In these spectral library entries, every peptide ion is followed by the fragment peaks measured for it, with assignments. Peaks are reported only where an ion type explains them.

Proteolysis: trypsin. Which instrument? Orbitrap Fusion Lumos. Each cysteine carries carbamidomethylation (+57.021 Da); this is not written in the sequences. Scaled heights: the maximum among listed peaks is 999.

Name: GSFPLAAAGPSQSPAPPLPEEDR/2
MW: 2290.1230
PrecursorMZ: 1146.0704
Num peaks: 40
120.081 116 imm(F)
175.119 127 y1
183.149 135 int. PL-CO
211.144 137 int. PL
274.118 82 b3-H2O
282.180 234 int. PLA
290.145 71 y2
292.131 24 b3
308.198 39 int. PPL
313.150 43 int. PSQ
353.217 150 int. PLAA
358.212 37 int. FPL
370.169 49 int. GPSQ
389.181 59 b4
419.188 50 y3
424.254 48 int. PLAAA
429.249 30 int. FPLA
481.276 34 int. PLAAAG
484.250 25 b5-H2O
555.287 55 b6-H2O
573.299 25 b6
616.343 29 a7
626.324 46 b7-H2O
628.256 35 y5-NH3
644.334 29 b7
645.281 518 y5
754.391 28 b9-H2O
855.428 86 y7
934.451 32 y8-H2O
935.446 140 y8-NH3
952.470 999 y8
1023.507 47 y9
1120.562 619 y10
1207.592 161 y11
1519.737 172 y14
1559.719 37 y15-NH3
1576.752 462 y15
1647.781 351 y16
1718.837 199 y17
1789.850 80 y18
ID confidence: 0.99

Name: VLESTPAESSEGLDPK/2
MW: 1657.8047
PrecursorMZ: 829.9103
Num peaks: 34
129.102 102 y1-H2O
147.113 134 y1
169.097 87 int. PA
173.092 90 int. AE-CO
183.076 100 int. AE-H2O
185.164 845 a2
199.072 83 int. ES-H2O
201.087 354 int. AE
213.159 716 b2
215.139 57 int. LE-CO
217.081 79 int. ES
226.154 86 y2-H2O
243.133 194 int. LE
244.165 801 y2
252.133 79 int. TPA-H2O
270.144 138 int. TPA
298.139 206 int. PAE
342.202 232 b3
359.191 88 y3
385.170 120 int. PAES
399.184 93 int. TPAE
411.224 83 b4-H2O
512.271 80 b5-H2O
529.299 158 y5
565.275 102 y11++
601.242 85 int. PAESSE
745.374 56 y7
832.404 165 y8
961.446 145 y9
1032.478 137 y10
1129.533 999 y11
1230.573 123 y12
1317.618 149 y13
1446.647 79 y14
ID confidence: 0.99

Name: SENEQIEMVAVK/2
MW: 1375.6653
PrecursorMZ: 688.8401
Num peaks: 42
101.071 83 imm(Q)
102.055 82 imm(E)
129.102 162 y1-H2O
130.086 163 y1-NH3
147.113 455 y1
189.087 855 a2
199.071 92 b2-H2O
216.097 208 int. EN-CO
217.081 792 b2
226.082 228 int. EN-H2O
240.097 60 int. EQ-H2O
243.132 91 int. IE
244.092 390 int. EN
246.181 262 y2
258.109 55 int. EQ
261.090 58 int. EM
302.153 102 int. MVA
313.114 62 b3-H2O
317.218 719 y3
331.124 248 b3
342.147 85 int. EMV-H2O
360.157 121 int. EMV
371.192 83 int. EQI
372.150 251 int. NEQ
374.176 109 int. IEM
416.286 324 y4
431.194 187 int. EMVA
442.157 85 b4-H2O
443.138 78 b4-NH3
460.166 260 b4
547.325 346 y5
571.194 127 b5-NH3
658.359 121 y6-H2O
676.368 999 y6
789.453 887 y7
899.505 75 y8-H2O
900.484 288 y8-NH3
917.509 599 y8
1028.533 102 y9-H2O
1046.556 327 y9
1143.569 116 y10-NH3
1160.597 345 y10
ID confidence: 0.99